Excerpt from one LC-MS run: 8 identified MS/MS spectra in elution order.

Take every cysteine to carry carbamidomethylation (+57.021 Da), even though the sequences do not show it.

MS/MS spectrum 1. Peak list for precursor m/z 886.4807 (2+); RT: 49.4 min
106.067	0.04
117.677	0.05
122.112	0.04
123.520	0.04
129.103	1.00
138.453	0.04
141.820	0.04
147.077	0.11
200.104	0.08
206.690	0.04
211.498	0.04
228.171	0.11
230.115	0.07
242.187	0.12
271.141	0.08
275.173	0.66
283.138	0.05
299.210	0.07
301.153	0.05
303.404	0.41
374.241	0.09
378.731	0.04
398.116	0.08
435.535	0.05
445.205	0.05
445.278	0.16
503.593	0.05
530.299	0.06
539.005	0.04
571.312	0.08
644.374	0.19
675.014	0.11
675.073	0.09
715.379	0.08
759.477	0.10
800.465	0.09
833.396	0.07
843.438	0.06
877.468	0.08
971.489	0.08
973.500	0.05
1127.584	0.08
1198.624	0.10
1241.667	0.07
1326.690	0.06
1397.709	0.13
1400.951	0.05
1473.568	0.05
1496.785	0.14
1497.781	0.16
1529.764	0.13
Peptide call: LKGSGSGQQQGVAQAVKQ picked at isotope +1 [99%]
Elemental formula: C73H127N25O26
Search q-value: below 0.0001
Neutral mass: 1770.947 Da (M+1 peak)
Stretches of unproven order: L1-K2, S4-S6, G7-Q8, G11-V12
Ion assignments: 147.077 (y1), 200.104 (internal AQ), 228.171 (internal VK), 242.187 (b2), 271.141 (internal AQA), 275.173 (y2), 299.210 (b3), 374.241 (y3), 445.278 (y4), 530.299 (b6), 644.374 (y6), 715.379 (b8), 800.465 (y8), 843.438 (b9), 877.468 (parent-NH3^2), 971.489 (b10), 1127.584 (b12), 1198.624 (b13), 1241.667 (y12), 1326.690 (b14), 1397.709 (b15), 1496.785 (b16), 1497.781 (b16 13C), 1529.764 (y16)

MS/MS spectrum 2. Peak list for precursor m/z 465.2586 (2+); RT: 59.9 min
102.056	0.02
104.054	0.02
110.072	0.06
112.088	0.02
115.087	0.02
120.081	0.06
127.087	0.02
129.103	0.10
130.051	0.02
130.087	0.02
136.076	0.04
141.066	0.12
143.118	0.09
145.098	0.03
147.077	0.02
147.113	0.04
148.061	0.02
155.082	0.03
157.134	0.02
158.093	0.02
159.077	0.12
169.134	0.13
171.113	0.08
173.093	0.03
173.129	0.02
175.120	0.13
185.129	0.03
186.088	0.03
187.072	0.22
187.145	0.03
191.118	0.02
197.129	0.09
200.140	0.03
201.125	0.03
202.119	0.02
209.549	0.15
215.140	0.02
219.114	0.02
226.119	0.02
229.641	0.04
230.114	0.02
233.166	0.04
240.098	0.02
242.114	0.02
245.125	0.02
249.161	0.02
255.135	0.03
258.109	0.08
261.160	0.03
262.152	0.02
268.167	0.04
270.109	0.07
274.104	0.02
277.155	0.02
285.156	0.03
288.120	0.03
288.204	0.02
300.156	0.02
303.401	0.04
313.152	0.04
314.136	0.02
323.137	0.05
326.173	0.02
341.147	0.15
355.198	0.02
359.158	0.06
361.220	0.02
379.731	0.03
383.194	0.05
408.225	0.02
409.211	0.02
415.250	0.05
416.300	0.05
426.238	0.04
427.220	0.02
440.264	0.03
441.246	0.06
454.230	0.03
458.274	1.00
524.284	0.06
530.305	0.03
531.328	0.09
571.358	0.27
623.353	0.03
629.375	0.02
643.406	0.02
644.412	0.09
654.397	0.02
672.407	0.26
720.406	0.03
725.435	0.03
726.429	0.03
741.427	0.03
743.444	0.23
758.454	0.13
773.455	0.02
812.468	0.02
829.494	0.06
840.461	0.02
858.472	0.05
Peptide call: ADATLPVSR [99%]
Elemental formula: C39H68N12O14
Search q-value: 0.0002
From protein: AT02348p (UQCR-C2, Q9VV75)
Species: Drosophila melanogaster
Neutral mass: 928.503 Da
Stretches of unproven order: none
Ion assignments: 112.088 (immonium R-NH3), 145.098 (internal AT-CO), 155.082 (internal AT-H2O), 158.093 (y1-NH3), 159.077 (a2), 169.134 (internal PV-CO), 173.093 (internal AT), 175.120 (y1), 187.072 (b2), 187.145 (internal TL-CO), 197.129 (internal PV), 215.140 (internal TL), 229.641 (y4^2), 230.114 (a3), 240.098 (b3-H2O), 245.125 (y2-NH3), 258.109 (b3), 262.152 (y2), 270.109 (internal DAT-H2O), 288.120 (internal DAT), 341.147 (b4-H2O), 359.158 (b4), 361.220 (y3), 440.264 (y4-H2O), 441.246 (y4-NH3), 454.230 (b5-H2O), 458.274 (y4), 571.358 (y5), 654.397 (y6-H2O), 672.407 (y6), 725.435 (y7-H2O), 743.444 (y7), 840.461 (y8-H2O), 858.472 (y8)

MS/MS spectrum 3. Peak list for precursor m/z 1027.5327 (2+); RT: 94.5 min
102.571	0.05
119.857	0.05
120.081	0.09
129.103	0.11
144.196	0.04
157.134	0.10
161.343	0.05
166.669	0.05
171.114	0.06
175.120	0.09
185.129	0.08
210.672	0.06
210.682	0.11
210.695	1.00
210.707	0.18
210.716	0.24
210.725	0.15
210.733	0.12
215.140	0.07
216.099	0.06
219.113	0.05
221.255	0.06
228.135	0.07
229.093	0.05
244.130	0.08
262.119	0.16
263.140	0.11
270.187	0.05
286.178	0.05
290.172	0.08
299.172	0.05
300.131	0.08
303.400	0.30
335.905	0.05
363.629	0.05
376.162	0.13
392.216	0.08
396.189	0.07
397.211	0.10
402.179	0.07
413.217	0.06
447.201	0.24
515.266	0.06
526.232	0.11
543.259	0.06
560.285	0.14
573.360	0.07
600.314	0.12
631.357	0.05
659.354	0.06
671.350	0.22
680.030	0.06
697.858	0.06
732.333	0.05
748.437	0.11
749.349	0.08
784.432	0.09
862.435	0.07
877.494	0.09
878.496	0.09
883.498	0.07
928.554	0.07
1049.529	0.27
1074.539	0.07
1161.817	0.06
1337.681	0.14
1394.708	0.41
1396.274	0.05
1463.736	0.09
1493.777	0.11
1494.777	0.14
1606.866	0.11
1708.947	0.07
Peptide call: FNNALVGPQDNVIAHAASSK picked at isotope +1 [99%]
Elemental formula: C89H141N27O29
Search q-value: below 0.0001
From protein: GH23390p (Dmel\CG6028, Q95SI7)
Species: Drosophila melanogaster
Neutral mass: 2053.051 Da (M+1 peak)
Stretches of unproven order: F1-N2, P8-N11, H15-A16, A17-K20
Ion assignments: 120.081 (immonium F), 129.103 (y1-H2O), 262.119 (b2), 299.172 (internal NAL), 300.131 (internal NNA), 376.162 (b3), 392.216 (y4), 413.217 (internal NNAL), 447.201 (b4), 543.259 (b5-NH3), 560.285 (b5), 600.314 (y6), 631.357 (a6), 659.354 (b6), 671.350 (y7), 697.858 (y14^2), 784.432 (y8), 883.498 (y9), 1337.681 (y13), 1394.708 (y14), 1493.777 (y15), 1494.777 (y15 13C), 1606.866 (y16)

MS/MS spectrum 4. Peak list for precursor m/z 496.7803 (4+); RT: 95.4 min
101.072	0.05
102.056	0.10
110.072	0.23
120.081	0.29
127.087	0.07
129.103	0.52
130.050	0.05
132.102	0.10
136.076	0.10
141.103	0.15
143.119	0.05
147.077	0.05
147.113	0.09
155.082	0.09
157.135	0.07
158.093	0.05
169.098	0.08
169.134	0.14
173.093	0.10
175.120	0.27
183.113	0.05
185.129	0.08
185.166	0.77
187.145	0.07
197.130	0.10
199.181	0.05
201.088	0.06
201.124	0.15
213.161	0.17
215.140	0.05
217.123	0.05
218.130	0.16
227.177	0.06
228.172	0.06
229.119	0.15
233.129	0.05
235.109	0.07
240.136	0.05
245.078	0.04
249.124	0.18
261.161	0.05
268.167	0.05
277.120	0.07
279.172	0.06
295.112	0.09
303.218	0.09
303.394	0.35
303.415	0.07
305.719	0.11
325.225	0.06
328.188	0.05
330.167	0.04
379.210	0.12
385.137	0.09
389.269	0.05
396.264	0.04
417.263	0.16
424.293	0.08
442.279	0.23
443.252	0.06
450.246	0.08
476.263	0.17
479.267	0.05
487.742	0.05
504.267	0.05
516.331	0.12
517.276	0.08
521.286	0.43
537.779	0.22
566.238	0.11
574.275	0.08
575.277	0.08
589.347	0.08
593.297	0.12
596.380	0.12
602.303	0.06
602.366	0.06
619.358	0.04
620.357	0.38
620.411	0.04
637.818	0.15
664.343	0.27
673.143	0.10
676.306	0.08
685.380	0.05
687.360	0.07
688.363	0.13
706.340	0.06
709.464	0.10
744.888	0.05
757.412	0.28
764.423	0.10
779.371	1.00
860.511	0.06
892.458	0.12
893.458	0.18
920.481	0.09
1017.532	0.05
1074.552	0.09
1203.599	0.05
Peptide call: APVKVTLAEGPYHVAQFR picked at isotope +1 [99%]
Elemental formula: C92H143N25O24
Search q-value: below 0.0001
Neutral mass: 1983.092 Da (M+1 peak)
Stretches of unproven order: A1-P2, Q16-F17
Ion assignments: 101.072 (immonium Q), 102.056 (immonium E), 110.072 (immonium H), 120.081 (immonium F), 136.076 (immonium Y), 141.103 (a2), 158.093 (y1-NH3), 169.098 (b2), 175.120 (y1), 268.167 (b3), 325.225 (internal PVK), 379.210 (y6^2), 396.264 (b4), 424.293 (internal PVKV), 450.246 (y3), 521.286 (y4), 537.779 (y9^2), 593.297 (y10-H2O^2), 596.380 (b6), 602.303 (y10^2), 620.357 (y5), 637.818 (y11^2), 709.464 (b7), 744.888 (y13^2), 757.412 (y6), 920.481 (y7), 1017.532 (y8), 1074.552 (y9), 1203.599 (y10)

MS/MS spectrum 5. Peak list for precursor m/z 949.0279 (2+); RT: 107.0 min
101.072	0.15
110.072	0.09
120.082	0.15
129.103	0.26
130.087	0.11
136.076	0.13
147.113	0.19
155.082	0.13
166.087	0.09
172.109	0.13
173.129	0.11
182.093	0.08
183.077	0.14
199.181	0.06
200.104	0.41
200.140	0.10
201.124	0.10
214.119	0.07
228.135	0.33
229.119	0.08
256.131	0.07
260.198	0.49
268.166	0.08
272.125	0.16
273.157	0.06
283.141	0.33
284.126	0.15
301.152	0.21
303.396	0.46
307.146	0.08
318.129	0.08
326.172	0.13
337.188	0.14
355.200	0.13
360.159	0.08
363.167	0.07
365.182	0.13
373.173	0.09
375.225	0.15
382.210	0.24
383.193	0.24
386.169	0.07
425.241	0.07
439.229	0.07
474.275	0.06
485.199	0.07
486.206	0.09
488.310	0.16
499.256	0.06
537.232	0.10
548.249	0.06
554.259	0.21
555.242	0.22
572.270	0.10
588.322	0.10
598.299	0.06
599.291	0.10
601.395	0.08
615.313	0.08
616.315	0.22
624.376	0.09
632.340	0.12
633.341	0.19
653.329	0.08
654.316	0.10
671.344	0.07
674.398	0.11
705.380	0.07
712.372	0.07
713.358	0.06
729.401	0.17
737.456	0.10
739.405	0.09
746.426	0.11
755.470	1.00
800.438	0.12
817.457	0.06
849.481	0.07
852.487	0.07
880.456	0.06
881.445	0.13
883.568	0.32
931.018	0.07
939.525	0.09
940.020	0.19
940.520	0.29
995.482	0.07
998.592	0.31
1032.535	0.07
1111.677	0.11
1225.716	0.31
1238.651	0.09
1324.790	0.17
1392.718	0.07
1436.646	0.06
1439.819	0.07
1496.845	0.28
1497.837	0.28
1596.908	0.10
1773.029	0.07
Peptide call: QATVGDVNIDKPGILDLK picked at isotope +1 [99%]
Elemental formula: C83H142N22O28
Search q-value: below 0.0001
From protein: Acyl-CoA binding protein 4 (Acbp4, Q9VS20)
Species: Drosophila melanogaster
Neutral mass: 1896.041 Da (M+1 peak)
Stretches of unproven order: Q1-A2
Ion assignments: 101.072 (a1), 129.103 (y1-H2O), 130.087 (y1-NH3), 147.113 (y1), 155.082 (internal PG), 172.109 (a2), 173.129 (internal TV-CO), 182.093 (b2-H2O), 183.077 (b2-NH3), 200.104 (b2), 200.140 (internal NI-CO), 201.124 (internal TV), 214.119 (internal VN), 228.135 (internal NI), 229.119 (internal ID), 260.198 (y2), 268.166 (internal PGI), 272.125 (internal VGD), 273.157 (a3), 283.141 (b3-H2O), 284.126 (b3-NH3), 301.152 (b3), 373.173 (internal TVGD), 375.225 (y3), 382.210 (b4-H2O), 383.193 (b4-NH3), 386.169 (internal GDVN), 439.229 (b5-H2O), 488.310 (y4), 554.259 (b6-H2O), 555.242 (b6-NH3), 572.270 (b6), 601.395 (y5), 653.329 (b7-H2O), 654.316 (b7-NH3), 671.344 (b7), 737.456 (y7-H2O), 755.470 (y7), 880.456 (b9-H2O), 881.445 (b9-NH3), 883.568 (y8), 939.525 (parent-H2O^2), 940.020 (parent-NH3^2), 940.520 (parent-NH3^2 13C), 995.482 (b10-H2O), 998.592 (y9), 1111.677 (y10), 1225.716 (y11), 1238.651 (b12), 1324.790 (y12), 1439.819 (y13), 1496.845 (y14), 1497.837 (y14 13C)

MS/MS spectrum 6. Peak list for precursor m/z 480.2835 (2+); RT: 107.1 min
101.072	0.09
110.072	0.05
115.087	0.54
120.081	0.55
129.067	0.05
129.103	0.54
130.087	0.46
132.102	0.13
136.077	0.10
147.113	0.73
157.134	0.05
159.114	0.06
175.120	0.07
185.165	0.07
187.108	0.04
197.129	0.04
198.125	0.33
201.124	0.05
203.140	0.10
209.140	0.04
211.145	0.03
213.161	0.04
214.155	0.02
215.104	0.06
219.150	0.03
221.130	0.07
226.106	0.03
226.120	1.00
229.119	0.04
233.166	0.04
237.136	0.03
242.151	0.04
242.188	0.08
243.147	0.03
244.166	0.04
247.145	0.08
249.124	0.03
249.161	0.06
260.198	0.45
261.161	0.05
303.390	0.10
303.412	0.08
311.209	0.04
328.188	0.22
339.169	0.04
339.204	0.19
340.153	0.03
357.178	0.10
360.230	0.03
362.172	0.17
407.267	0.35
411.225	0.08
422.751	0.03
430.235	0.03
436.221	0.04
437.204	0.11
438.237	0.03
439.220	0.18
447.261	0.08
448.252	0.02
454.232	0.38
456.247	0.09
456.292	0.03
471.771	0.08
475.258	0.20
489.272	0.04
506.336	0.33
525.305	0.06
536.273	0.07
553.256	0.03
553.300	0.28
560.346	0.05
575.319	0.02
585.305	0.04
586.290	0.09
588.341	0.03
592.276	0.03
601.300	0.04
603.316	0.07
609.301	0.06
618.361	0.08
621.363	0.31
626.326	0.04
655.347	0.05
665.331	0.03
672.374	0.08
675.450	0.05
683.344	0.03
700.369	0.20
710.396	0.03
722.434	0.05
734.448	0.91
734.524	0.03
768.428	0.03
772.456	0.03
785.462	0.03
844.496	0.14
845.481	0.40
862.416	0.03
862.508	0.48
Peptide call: PQLDVFLK [99%]
Elemental formula: C46H74N10O12
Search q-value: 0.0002
From protein: ATP synthase subunit g (ATPsynG, Q9VKM3)
Species: Drosophila melanogaster
Neutral mass: 958.552 Da
Stretches of unproven order: none
Ion assignments: 101.072 (immonium Q), 120.081 (immonium F), 129.103 (y1-H2O), 130.087 (y1-NH3), 147.113 (y1), 187.108 (internal DV-CO), 198.125 (a2), 201.124 (internal LD-CO), 214.155 (internal QL-CO), 215.104 (internal DV), 219.150 (internal VF-CO), 226.120 (b2), 229.119 (internal LD), 233.166 (internal FL-CO), 242.151 (internal QL), 242.188 (y2-H2O), 247.145 (internal VF), 260.198 (y2), 261.161 (internal FL), 311.209 (a3), 328.188 (internal LDV), 339.204 (b3), 357.178 (internal QLD), 360.230 (internal VFL), 362.172 (internal DVF), 407.267 (y3), 422.751 (y7-H2O^2), 436.221 (b4-H2O), 437.204 (b4-NH3), 454.232 (b4), 456.247 (internal QLDV), 471.771 (parent-NH3^2), 475.258 (internal LDVF), 506.336 (y4), 525.305 (a5), 536.273 (b5-NH3), 553.300 (b5), 621.363 (y5), 672.374 (a6), 683.344 (b6-NH3), 700.369 (b6), 734.448 (y6), 844.496 (y7-H2O), 845.481 (y7-NH3), 862.508 (y7)

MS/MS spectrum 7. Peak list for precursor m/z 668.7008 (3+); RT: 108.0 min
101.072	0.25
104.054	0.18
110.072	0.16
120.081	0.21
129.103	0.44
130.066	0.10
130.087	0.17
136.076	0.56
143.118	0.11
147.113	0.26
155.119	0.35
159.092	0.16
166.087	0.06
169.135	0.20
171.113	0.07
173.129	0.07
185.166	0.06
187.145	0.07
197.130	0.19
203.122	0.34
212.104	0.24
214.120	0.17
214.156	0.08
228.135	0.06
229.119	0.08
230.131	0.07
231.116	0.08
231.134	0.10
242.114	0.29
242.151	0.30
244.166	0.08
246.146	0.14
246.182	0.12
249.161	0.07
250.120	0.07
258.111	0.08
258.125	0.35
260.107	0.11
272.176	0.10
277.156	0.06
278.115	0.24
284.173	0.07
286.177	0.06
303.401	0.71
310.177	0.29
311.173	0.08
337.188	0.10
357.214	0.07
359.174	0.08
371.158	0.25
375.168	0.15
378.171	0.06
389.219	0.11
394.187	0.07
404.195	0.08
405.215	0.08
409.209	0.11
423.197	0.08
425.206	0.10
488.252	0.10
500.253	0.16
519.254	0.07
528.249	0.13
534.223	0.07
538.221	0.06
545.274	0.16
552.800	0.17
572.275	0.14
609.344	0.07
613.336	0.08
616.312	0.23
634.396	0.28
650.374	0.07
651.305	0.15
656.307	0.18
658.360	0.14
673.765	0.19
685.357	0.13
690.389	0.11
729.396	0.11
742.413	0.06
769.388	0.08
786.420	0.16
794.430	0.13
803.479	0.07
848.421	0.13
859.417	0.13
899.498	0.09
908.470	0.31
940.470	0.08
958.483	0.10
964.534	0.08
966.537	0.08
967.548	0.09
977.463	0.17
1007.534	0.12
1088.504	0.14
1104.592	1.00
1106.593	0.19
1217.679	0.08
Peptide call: LGPNYLQIPVNCPYKVK picked at isotope +1 [99%]
Elemental formula: C93H147N23O24S
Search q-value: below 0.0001
From protein: Catalase (Cat, P17336)
Species: Drosophila melanogaster
Neutral mass: 2003.081 Da (M+1 peak)
Stretches of unproven order: L1-G2, P3-Y5, P13-K15
Ion assignments: 101.072 (immonium Q), 129.103 (y1-H2O), 130.087 (y1-NH3), 136.076 (immonium Y), 143.118 (a2), 147.113 (y1), 171.113 (b2), 246.182 (y2), 311.173 (internal PVN), 375.168 (internal PNY), 389.219 (internal PYK), 405.215 (internal YLQ), 488.252 (internal PNYL), 528.249 (b5-NH3), 545.274 (b5), 552.800 (y9^2), 609.344 (y10^2), 616.312 (internal PNYLQ), 634.396 (y5), 658.360 (b6), 729.396 (internal PNYLQI), 769.388 (b7-NH3), 786.420 (b7), 794.430 (y6), 899.498 (b8), 908.470 (y7), 1007.534 (y8), 1104.592 (y9), 1217.679 (y10)

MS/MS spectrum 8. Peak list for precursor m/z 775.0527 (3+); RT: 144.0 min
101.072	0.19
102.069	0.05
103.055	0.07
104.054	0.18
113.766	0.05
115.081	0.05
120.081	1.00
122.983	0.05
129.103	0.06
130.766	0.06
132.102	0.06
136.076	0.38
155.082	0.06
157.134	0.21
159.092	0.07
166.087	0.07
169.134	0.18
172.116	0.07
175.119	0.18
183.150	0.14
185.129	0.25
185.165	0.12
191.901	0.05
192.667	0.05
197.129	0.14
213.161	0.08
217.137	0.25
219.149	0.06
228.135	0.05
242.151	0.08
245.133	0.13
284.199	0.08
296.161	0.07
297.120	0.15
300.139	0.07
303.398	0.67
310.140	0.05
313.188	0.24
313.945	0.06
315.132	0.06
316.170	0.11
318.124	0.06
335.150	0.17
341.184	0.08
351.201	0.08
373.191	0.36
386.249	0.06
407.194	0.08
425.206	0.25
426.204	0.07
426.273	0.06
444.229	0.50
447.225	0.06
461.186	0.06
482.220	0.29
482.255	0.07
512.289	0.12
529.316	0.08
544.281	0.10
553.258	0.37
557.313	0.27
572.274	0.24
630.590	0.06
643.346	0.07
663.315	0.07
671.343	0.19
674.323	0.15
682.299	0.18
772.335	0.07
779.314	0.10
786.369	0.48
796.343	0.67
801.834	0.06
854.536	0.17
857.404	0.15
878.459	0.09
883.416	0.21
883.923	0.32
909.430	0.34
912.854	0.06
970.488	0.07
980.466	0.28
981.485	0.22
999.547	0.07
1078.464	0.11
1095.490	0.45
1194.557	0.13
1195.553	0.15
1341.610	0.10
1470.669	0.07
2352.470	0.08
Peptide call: MLQALPPTEFVDALNEAFCR picked at isotope +1 [99%]
Elemental formula: C103H160N26O31S2
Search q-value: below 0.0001
From protein: Ubiquinone biosynthesis monooxygenase COQ6, mitochondrial (Coq6, Q9VMQ5)
Species: Drosophila melanogaster
Neutral mass: 2322.136 Da (M+1 peak)
Stretches of unproven order: M1-L2, E9-F10
Ion assignments: 101.072 (immonium Q), 104.054 (immonium M), 120.081 (immonium F), 157.134 (internal AL-CO), 175.119 (y1), 185.129 (internal AL), 217.137 (a2), 228.135 (internal LN), 242.151 (internal LQ), 245.133 (b2), 296.161 (internal PPT), 297.120 (internal NEA-H2O), 313.188 (internal LQA), 315.132 (internal NEA), 318.124 (y2-NH3), 335.150 (y2), 373.191 (b3), 425.206 (internal PPTE), 426.273 (internal LQAL), 444.229 (b4), 482.220 (y3), 529.316 (a5), 553.258 (y4), 557.313 (b5), 572.274 (internal PPTEF), 671.343 (internal PPTEFV), 682.299 (y5), 779.314 (y6-NH3), 786.369 (y13^2), 796.343 (y6), 883.416 (y15^2), 883.923 (y15^2 13C), 909.430 (y7), 980.466 (y8), 1078.464 (y9-NH3), 1095.490 (y9), 1194.557 (y10), 1195.553 (y10 13C), 1470.669 (y12)

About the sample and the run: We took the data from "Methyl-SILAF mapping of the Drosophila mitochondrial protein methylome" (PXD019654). Material from Drosophila melanogaster was analysed. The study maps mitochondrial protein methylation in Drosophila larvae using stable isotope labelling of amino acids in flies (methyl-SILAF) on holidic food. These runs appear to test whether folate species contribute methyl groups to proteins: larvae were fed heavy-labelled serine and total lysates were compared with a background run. Protein cleavage by trypsin. The fragmentation method was HCD.